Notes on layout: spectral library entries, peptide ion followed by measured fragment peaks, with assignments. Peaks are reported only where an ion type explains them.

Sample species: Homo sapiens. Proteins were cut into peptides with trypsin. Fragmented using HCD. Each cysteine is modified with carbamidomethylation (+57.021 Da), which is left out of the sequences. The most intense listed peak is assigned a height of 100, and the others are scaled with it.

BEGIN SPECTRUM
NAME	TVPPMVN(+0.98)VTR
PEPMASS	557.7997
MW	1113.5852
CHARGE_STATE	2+
Ion m/z   rel_int   assignment
173.128   13        a2
175.119   3         y1
201.105   2         internal PM-CO
201.123   5         b2
229.100   2         internal PM
375.235   4         y3
409.214   20        y7++
457.741   100       y8++
490.261   3         y4
540.246   3         internal PPMVN(+0.98)
589.329   6         y5
720.368   7         y6
740.365   1         b7
817.421   20        y7
914.474   17        y8
END SPECTRUM
Confidence in the match: secure, 99%